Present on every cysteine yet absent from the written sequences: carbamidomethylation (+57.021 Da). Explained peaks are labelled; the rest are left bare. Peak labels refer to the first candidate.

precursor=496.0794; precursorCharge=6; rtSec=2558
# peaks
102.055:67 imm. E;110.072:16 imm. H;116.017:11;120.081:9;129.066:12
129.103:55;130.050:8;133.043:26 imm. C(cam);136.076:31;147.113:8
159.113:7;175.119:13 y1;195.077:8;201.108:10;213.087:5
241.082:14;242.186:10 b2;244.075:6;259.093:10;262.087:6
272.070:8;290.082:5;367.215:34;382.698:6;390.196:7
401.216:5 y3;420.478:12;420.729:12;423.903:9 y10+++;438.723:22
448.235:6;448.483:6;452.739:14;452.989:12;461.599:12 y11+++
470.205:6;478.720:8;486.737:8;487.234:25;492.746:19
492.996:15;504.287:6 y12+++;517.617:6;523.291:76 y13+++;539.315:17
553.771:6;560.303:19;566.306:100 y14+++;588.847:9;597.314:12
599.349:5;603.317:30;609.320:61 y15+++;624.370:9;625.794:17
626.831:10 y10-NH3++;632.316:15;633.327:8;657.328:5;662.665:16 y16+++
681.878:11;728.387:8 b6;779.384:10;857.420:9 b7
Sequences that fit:
* LKVEEEEECEEGQIPRPRPQHPER (prob. 99%)
Modified residues: only the fixed ones
Molecular formula: C124H199N39O44S
Explained intensity: 42%
Cleavages seen: 12 of 23
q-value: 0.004

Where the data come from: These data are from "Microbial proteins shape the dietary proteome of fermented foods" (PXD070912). The sample: material: tempeh; extract: SDS lysate, S-Trap tryptic peptides. Proteins were digested with trypsin. The instrument in this experiment was Orbitrap Exploris 480; ions were fragmented by HCD.